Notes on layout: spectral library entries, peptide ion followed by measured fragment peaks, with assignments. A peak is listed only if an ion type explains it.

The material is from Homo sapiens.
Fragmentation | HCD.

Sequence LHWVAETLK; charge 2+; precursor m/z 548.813
```text
(110.072, 47) [H immonium]
(129.103, 13) [y1-H2O]
(130.087, 13) [y1-NH3]
(147.114, 16) [y1]
(159.092, 6) [W immonium]
(223.156, 24) [a2]
(251.152, 100) [b2]
(258.161, 9) [internal-WV-CO]
(260.198, 7) [y2]
(284.125, 8) [internal-AET-H2O]
(286.156, 8) [internal-WV]
(296.152, 9) [internal-HW-CO]
(302.136, 8) [internal-AET]
(324.147, 11) [internal-HW]
(357.195, 5) [internal-WVA]
(361.247, 18) [y3]
(415.223, 4) [internal-AETL]
(437.232, 22) [b3]
(472.277, 4) [y4-H2O]
(490.289, 6) [y4]
(492.273, 12) [y8^2+]
(561.328, 23) [y5]
(660.396, 25) [y6]
(819.418, 4) [b7-H2O]
(828.469, 5) [y7-H2O]
(846.477, 55) [y7]
```
Confidence: confident, 99%

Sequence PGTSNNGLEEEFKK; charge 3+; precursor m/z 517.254
```text
(120.081, 12) [F immonium]
(129.103, 30) [y1-H2O]
(130.086, 9) [y1-NH3]
(147.113, 17) [y1]
(155.082, 12) [b2]
(275.209, 10) [y2]
(276.170, 11) [internal-FK]
(396.201, 15) [y6-H2O^2+]
(405.207, 12) [y6^2+]
(422.278, 12) [y3]
(457.206, 19) [b5]
(490.258, 11) [y8^2+]
(511.251, 43) [precursor-H2O^3+]
(511.584, 91) [precursor-NH3^3+]
(551.319, 11) [y4]
(610.255, 19) [b7-H2O]
(611.245, 31) [b7-NH3]
(628.270, 29) [b7]
(647.816, 14) [y11^2+]
(680.363, 39) [y5]
(698.339, 25) [y12^2+]
(698.845, 36) [y12^2+ iso1]
(718.342, 13) [y13-NH3^2+]
(726.852, 41) [y13^2+]
(727.354, 54) [y13^2+ iso1]
(741.354, 9) [b8]
(791.401, 27) [y6-H2O]
(809.404, 100) [y6]
(922.492, 15) [y7]
(979.518, 10) [y8]
```
Confidence: confident, 99%